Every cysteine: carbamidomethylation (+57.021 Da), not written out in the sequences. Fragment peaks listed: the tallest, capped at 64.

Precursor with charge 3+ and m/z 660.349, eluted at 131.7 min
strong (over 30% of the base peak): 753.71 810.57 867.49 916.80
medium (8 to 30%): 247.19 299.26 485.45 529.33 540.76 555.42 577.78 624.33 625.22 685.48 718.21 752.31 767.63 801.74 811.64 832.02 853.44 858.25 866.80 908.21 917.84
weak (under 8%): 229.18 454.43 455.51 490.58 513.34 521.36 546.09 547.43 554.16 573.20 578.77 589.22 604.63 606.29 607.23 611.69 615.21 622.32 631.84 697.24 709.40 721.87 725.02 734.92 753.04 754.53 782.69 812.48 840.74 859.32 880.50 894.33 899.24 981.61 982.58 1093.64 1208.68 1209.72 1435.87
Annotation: 247.19 = y2 +VE | 299.26 = b4 | 624.33 = b7 +PDL | 752.31 = b8 +Q | 853.44 = b9 +T | 753.71 = b15++ | 810.57 = b16++ +L | 866.80 = b17++ +I | 916.80 = b18++ +V | 229.18 = y2-H2O | 606.29 = b7-H2O | 801.74 = b16-H2O++ | 858.25 = b17-H2O++
ID: GGIAPDLQTPQEALDLIVE
Probability correct: 90%
Other candidates: nothing close
PTMs: none | Chemical formula: C87H143N21O31 | Explained intensity: 41% | Bond coverage: 8 of 18 | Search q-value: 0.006 | Taxon: Schizosaccharomyces pombe | Stretches of unproven order: G1-A4, P5-L7, P10-D15

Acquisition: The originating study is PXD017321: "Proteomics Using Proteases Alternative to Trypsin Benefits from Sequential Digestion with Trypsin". Sample organism: Schizosaccharomyces pombe OY26. The sample: strain: oy26; material: whole cell lysate; extract: in-gel digest with GluC. The protease used was Glu-C. The instrument was LTQ Orbitrap Elite, and the fragmentation method was CID. Fragments were measured at unit resolution, so match them within 0.5 m/z.